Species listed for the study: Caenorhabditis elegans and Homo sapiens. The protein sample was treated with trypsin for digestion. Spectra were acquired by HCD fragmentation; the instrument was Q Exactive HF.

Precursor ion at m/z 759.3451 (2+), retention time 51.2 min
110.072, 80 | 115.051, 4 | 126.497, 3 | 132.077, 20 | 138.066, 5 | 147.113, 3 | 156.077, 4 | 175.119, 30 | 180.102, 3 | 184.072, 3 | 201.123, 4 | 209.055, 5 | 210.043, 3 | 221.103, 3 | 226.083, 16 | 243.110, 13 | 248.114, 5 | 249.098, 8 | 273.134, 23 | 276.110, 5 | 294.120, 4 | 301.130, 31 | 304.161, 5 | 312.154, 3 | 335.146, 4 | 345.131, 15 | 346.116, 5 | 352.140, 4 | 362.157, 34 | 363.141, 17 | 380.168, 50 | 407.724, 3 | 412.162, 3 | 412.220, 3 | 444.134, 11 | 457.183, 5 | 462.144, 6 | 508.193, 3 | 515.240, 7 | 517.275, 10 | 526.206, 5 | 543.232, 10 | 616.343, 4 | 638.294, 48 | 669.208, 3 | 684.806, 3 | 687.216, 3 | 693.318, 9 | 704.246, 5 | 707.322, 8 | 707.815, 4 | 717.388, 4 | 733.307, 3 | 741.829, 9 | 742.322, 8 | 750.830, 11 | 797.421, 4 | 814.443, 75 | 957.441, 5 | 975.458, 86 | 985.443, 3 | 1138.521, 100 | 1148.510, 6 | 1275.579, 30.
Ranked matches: not identified